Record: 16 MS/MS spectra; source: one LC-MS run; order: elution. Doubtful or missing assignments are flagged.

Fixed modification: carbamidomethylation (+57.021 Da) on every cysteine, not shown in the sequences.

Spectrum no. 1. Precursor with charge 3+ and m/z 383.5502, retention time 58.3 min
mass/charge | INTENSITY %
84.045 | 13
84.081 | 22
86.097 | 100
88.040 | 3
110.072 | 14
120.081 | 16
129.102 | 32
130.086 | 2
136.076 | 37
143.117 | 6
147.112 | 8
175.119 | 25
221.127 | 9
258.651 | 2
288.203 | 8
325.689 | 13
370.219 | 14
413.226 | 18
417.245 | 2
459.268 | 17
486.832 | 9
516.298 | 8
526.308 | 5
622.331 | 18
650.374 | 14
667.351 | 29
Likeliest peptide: RQQIYGNLR with an M+1 precursor
Confidence: 99%
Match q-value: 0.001 | Stretches of unproven order: R1-Q3, G6-N7
Assigned peaks:
84.045 imm(Q-NH3)
86.097 imm(L/I)
136.076 imm(Y)
175.119 y1
288.203 y2
413.226 b3
459.268 y4
526.308 b4
622.331 y5

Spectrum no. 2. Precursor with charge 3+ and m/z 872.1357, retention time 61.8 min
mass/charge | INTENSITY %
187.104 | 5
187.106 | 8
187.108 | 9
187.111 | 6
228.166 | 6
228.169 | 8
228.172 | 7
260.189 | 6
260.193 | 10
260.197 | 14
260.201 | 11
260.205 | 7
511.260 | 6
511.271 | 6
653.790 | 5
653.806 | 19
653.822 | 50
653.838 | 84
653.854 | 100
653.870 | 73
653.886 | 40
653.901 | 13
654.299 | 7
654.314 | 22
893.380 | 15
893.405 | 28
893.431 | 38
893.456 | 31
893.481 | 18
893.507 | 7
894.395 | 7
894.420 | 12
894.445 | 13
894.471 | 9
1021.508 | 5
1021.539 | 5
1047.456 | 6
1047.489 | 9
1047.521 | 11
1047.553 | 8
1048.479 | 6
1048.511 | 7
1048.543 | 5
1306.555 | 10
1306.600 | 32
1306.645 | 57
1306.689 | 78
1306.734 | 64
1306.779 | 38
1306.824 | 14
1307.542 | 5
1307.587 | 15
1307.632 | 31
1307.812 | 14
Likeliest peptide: unassigned

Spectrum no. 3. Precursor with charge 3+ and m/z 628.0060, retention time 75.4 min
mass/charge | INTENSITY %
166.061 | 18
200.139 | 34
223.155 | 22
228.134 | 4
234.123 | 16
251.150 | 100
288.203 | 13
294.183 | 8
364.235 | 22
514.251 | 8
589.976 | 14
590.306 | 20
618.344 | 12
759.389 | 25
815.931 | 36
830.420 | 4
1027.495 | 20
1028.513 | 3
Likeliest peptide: LHLASTGATAKDNVAHFK with an M+1 precursor
Confidence: 60%
Assigned peaks:
200.139 AK internal
223.155 a2
251.150 b2
294.183 y2
364.235 b3
589.976 y17(3+)
590.306 y17(3+) M+1
759.389 y15(2+)
815.931 y16(2+)
830.420 y7

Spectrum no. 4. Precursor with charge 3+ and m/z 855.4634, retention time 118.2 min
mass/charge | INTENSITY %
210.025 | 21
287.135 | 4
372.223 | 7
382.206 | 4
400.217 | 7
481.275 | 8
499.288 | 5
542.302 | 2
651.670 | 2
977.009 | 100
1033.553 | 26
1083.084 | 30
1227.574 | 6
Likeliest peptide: TAGGIVLPGSAAEKPN[Deamidated]RGEVVAVGTGR
Confidence: 45%
Assigned peaks:
287.135 b4
372.223 a5
382.206 b5-H2O
400.217 b5
481.275 b6-H2O
499.288 b6
542.302 y6-H2O
977.009 y20(2+)
1033.553 y21(2+)
1083.084 y22(2+)

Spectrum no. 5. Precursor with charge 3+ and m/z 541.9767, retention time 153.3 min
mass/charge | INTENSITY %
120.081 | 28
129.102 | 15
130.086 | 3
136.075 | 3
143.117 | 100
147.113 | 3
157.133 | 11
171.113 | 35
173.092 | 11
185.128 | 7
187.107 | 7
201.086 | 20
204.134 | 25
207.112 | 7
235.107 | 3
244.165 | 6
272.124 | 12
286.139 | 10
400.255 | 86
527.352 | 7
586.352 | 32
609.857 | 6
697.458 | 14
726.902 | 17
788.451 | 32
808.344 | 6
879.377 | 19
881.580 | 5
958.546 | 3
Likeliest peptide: AVSFFLGLPGPRHPK with an M+1 precursor
Confidence: 90%
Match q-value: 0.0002 | Stretches of unproven order: A1-V2, S3-F4, F5-L8, P9-H13
Assigned peaks:
120.081 imm(F)
129.102 y1-H2O
130.086 y1-NH3
143.117 a2
147.113 y1
171.113 b2
187.107 VS internal
207.112 SF-CO internal
235.107 SF internal
244.165 y2
609.857 y11(2+)
726.902 y13(2+)
788.451 y7

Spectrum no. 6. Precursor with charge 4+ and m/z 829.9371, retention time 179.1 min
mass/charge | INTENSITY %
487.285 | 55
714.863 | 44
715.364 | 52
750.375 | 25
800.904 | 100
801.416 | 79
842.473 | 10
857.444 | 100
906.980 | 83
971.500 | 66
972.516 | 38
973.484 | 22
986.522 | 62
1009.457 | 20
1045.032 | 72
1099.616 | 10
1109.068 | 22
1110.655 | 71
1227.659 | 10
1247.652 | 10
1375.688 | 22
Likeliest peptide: REGITTLASGLQFEVLTAGEGAKPTREDNVR with an M+1 precursor
Confidence: 90%
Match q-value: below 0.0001 | Stretches of unproven order: R1-A8, S9-G10, G19-R31
Assigned peaks:
714.863 y13(2+)
715.364 y13(2+) M+1
750.375 y14(2+)
800.904 y15(2+)
842.473 b8
857.444 y16(2+)
906.980 y17(2+)
971.500 y18(2+)
986.522 b10
1045.032 y19(2+)
1099.616 b11
1109.068 y20(2+)
1227.659 b12

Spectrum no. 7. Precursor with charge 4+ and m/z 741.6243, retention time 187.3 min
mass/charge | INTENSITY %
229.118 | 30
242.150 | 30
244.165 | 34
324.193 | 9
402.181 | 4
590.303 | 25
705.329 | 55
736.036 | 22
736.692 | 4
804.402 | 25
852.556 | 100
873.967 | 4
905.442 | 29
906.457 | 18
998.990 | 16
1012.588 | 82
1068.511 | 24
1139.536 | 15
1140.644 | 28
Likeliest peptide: LAEDGWNTREPEKIALAYTVDTQWR with an M+1 precursor
Confidence: 90%
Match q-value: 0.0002 | Stretches of unproven order: L1-L16, T22-R25
Assigned peaks:
590.303 y4
705.329 y5
804.402 y6
905.442 y7
1068.511 y8
1139.536 y9

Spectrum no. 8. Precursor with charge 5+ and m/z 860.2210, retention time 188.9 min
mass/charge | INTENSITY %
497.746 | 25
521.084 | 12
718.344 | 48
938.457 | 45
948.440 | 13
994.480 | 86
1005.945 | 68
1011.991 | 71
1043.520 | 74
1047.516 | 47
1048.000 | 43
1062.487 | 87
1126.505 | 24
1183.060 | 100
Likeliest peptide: FRGEVEPIDPVAGHIPGAQCAAFTDNLGDDGRFLPADELK with an M+2 precursor
Confidence: 55%
Assigned peaks:
718.344 b6
938.457 y17(2+)
1011.991 y18(2+)
1043.520 b9
1047.516 y19(2+)

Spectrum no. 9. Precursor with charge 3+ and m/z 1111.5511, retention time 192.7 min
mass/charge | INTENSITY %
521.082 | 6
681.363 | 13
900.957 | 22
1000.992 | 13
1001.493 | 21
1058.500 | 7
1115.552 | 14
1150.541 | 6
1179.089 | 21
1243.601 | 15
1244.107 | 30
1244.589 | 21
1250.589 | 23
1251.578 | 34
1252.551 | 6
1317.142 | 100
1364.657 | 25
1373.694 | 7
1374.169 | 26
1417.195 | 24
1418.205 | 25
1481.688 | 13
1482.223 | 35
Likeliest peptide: GLAGAESIFEQLDEAPEVDTGTVEKERVEGR with an M+1 precursor
Confidence: 60%
Lower-ranked matches: GLAGAESIFEQLDEAPEVDTGTIEKDRVEGR with an M+1 precursor, probability 25%
The fragments do not clearly separate these candidates.
Assigned peaks (best match):
681.363 b8-H2O
900.957 y16(2+)
1000.992 y18(2+)
1001.493 y18(2+) M+1
1058.500 y19(2+)
1179.089 y21(2+)
1243.601 y22(2+)
1244.107 y22(2+) M+1
1317.142 y23(2+)
1364.657 y24-H2O(2+)
1373.694 y24(2+)
1417.195 y25(2+)
1481.688 y26(2+)

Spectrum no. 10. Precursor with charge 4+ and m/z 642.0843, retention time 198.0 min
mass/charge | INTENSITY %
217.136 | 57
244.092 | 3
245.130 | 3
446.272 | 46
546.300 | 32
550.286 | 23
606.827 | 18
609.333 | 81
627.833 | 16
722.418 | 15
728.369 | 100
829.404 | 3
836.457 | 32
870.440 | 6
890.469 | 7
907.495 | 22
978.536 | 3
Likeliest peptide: RVKGEWNSAAIAGDMAANLYGLTR with an M+1 precursor
Confidence: 90%
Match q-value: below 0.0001 | Stretches of unproven order: R1-A10, A12-D14, G21-R24
Assigned peaks:
244.092 AGD internal
446.272 y4
550.286 b10(2+)
606.827 b11(2+)
609.333 y5
722.418 y6
728.369 b14(2+)
829.404 b16(2+)
836.457 y7
890.469 y8-NH3
907.495 y8
978.536 y9

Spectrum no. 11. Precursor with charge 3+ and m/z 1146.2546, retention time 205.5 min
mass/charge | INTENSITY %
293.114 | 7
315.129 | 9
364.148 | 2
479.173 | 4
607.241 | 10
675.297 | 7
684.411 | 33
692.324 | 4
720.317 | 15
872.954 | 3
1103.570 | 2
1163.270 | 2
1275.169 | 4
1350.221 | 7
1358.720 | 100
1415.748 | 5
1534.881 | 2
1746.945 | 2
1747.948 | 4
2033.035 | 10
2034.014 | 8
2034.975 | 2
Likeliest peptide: YEADQIPAGATLSQLMPDGHLTLTIDPVKGQR with an M+1 precursor
Confidence: 90%
Stretches of unproven order: Y1-E2, P7-L12, S13-M16, P17-D18, G19-D26, P27-R32
Assigned peaks:
293.114 b2
315.129 ADQ internal
364.148 b3
479.173 b4
607.241 b5
684.411 y6
692.324 a6
720.317 b6
1103.570 y20(2+)
1350.221 y26-NH3(2+)
1358.720 y26(2+)
1534.881 y14
1746.945 y16
1747.948 y16 M+1

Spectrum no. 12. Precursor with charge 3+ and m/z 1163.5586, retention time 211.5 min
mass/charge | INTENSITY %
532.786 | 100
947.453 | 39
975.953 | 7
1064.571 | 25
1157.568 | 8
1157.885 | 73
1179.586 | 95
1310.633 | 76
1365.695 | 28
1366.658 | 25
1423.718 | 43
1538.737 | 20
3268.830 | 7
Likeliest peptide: RGEYDLNVSYLIDNQSGQAWN[Deamidated]GNMFAQLKR
Confidence: 60%
Assigned peaks:
532.786 y9(2+)
947.453 b8
975.953 y17(2+)
1064.571 y9
1157.568 precursor-H2O(3+)
1157.885 precursor-NH3(3+)
1179.586 y10
1310.633 b11
1365.695 y11
1423.718 b12
1538.737 b13

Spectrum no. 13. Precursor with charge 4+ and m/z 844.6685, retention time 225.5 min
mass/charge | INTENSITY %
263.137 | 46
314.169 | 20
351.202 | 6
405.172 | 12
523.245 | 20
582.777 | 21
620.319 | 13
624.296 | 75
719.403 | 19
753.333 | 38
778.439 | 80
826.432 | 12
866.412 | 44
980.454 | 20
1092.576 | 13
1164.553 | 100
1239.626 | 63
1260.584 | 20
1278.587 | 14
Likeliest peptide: VKYNITPEFFVQVGAFEQNPSNLETGN[Deamidated]GFK
Confidence: 85%
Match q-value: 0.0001 | Stretches of unproven order: V1-T6, P7-F9, V11-Q18, P20-S21, G26-N27, G28-K30
Assigned peaks:
351.202 y3
405.172 FEQ internal
523.245 y5
582.777 y11(2+)
620.319 b10(2+)
624.296 y6
719.403 b6
753.333 y7
866.412 y8
980.454 y9
1092.576 b9
1164.553 y11
1239.626 b10
1260.584 y12-H2O
1278.587 y12

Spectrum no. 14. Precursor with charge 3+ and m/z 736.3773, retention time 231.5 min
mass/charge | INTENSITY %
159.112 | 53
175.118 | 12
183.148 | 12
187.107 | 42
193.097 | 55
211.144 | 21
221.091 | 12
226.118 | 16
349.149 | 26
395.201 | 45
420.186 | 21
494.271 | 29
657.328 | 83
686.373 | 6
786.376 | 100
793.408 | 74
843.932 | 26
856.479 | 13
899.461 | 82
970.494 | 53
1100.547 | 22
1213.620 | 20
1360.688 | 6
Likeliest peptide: GYQAVTPQFLEDGIHNIFR with an M+2 precursor
Confidence: 99%
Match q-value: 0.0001 | Stretches of unproven order: G1-Y2, P7-Q8, E11-D12, G13-I14, H15-F18
Assigned peaks:
175.118 y1
193.097 a2
221.091 b2
349.149 b3
420.186 b4
686.373 y5
793.408 y13(2+)
843.932 y14(2+)
856.479 y7
1100.547 y9
1213.620 y10
1360.688 y11

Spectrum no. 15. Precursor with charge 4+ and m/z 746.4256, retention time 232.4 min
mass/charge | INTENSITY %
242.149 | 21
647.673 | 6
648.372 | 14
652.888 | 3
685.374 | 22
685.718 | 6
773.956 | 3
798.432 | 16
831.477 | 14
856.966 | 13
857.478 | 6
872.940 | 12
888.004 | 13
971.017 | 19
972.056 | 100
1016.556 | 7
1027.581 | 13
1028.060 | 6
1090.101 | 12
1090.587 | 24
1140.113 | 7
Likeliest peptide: LTAEQAALLQPALDEISAHKAQILALPR with an M+1 precursor
Confidence: 60%
Assigned peaks:
242.149 LQ internal
648.372 y18(3+)
652.888 y12(2+)
773.956 y14(2+)
798.432 b8
831.477 y15(2+)
888.004 y16(2+)
972.056 y18(2+)
1027.581 y19-NH3(2+)

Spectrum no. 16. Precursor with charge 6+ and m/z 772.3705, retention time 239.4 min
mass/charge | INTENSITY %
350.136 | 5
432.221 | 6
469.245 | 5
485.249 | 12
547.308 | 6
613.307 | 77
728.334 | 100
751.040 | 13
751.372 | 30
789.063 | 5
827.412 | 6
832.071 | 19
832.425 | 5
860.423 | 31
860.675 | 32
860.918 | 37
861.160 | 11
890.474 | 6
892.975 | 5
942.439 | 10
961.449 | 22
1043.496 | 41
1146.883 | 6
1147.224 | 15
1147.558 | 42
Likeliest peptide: KLATQALYQWHMAQHSLNEIEAQFRVDN[Deamidated]DFTDVDGAYFR
Confidence: 10%
Lower-ranked matches: KLATQALYQWHMAQHSLNEIEAQFRVDNDFTDVDGAYFR with an M+1 precursor, probability 10%; KLATQALYQWHMAQHSLN[Deamidated]EIEAQFRVDNDFTDVDGAYFR, probability 10%; KLATQALYQ[Deamidated]WHMAQHSLNEIEAQFRVDNDFTDVDGAYFR, probability 5%
Assigned peaks (best match):
485.249 y3
613.307 y5
728.334 y6
751.040 b19(3+)
751.372 b19(3+) M+1
827.412 y7
942.439 y8
1043.496 y9
1147.224 b29(3+)
1147.558 b29(3+) M+1

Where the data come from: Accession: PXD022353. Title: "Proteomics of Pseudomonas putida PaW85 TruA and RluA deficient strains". This one is from Pseudomonas putida KT2440. Experimental condition: strain: PaW85 (KT2440 isogenic); material: whole cells; genotype: truA deletion; medium: M9 glucose + casamino acids; time: mid-log phase. Proteins were proteolysed with trypsin. The instrument in this experiment was LTQ Orbitrap XL.